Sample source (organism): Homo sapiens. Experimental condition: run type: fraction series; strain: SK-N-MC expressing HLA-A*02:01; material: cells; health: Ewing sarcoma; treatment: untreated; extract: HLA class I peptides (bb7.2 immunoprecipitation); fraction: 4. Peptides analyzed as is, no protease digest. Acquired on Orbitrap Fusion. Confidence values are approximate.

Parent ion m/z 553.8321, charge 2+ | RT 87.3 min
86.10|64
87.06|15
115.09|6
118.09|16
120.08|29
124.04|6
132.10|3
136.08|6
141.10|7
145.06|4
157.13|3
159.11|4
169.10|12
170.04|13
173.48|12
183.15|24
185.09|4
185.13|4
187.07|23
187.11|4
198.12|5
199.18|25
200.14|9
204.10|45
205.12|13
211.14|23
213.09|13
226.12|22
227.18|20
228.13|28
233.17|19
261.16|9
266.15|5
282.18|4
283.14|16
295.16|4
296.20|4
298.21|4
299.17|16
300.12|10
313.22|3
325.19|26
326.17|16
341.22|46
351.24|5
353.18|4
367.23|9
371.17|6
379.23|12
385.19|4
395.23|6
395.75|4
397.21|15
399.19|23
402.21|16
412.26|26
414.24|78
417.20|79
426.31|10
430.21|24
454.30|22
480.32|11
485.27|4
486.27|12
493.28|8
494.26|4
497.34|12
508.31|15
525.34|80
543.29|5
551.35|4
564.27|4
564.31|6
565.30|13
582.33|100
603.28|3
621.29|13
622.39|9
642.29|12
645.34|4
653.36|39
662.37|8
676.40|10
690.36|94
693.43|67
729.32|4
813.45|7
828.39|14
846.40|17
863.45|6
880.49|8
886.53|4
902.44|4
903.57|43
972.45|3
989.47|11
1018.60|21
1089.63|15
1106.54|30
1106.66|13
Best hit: LLNLAPAPLNA, probability 0.99
Modified residues: none | Molecular formula: C51H87N13O14 | Calculated mass: 1105.6495 Da | Error: +0.1 ppm | Explained intensity: 57% | Bond coverage: 7 of 10 | Taxon: Homo sapiens | Observed mass: 1105.650 Da | Order taken from the database: P8-L9, N10-A11
Marked peaks: 86.10 = immonium L/I; 87.06 = immonium N; 141.10 = internal AP-CO; 157.13 = internal LA-CO; 169.10 = internal AP; 183.15 = internal PL-CO; 185.13 = internal LA; 187.07 = y2-NH3; 199.18 = a2; 200.14 = internal LN-CO; 204.10 = y2; 211.14 = internal PL; 227.18 = b2; 228.13 = internal LN; 266.15 = internal PAP; 282.18 = internal LAP; 299.17 = y3-H2O; 313.22 = a3; 325.19 = internal PLN; 341.22 = b3; 379.23 = internal PAPL; 397.21 = y4-NH3; 412.26 = internal LNLA; 414.24 = y4; 426.31 = a4; 454.30 = b4; 485.27 = y5; 493.28 = internal PAPLN; 497.34 = a5; 508.31 = b5-NH3; 525.34 = b5; 565.30 = y6-NH3; 582.33 = y6; 622.39 = b6; 653.36 = y7; 676.40 = b7-NH3; 693.43 = b7; 880.49 = y9; 886.53 = b9-NH3; 903.57 = b9; 1106.66 = p
Another precursor seems to contribute: FLPQGFPDSV, charge 2, m/z 553.78; its peaks: 118.09 = y1; 205.12 = y2; 261.16 = b2; 417.20 = y4; 486.27 = b4; 543.29 = b5; 564.27 = y5; 621.29 = y6; 690.36 = b6; 846.40 = y8; 902.44 = b8; 989.47 = b9